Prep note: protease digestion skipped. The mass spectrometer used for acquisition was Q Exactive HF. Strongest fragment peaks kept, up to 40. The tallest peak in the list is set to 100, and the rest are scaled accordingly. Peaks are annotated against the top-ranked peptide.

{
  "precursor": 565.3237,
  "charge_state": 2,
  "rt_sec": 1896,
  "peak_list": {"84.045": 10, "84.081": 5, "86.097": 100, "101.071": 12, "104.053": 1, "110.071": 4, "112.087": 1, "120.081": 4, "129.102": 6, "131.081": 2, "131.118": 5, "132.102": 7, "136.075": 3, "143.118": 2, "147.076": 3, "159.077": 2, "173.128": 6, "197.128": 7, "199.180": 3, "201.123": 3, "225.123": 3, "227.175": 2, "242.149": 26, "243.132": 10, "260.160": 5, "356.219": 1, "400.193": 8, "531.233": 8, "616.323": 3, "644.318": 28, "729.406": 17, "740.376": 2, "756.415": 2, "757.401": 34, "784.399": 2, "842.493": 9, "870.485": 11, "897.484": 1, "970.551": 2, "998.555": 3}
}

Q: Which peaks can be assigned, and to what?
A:
ion	m/z
y1	132.102
y2	260.160
b3	400.193
b4	531.233
b5	644.318
b6	757.401
b7	870.485
y2-H2O	242.149
y2-NH3	243.132
y3-NH3	356.219
b6-NH3	740.376
a5	616.323
a6	729.406
a7	842.493
int(LI-CO)	199.180
int(LI)	227.175
Q-NH3 immonium	84.045
L/I immonium	86.097
Q immonium	101.071
M immonium	104.053
R-NH3 immonium	112.087

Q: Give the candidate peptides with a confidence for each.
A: RQDMLILQI
Confidence: very strong, 99%

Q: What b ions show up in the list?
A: b3, b4, b5, b6 and b7.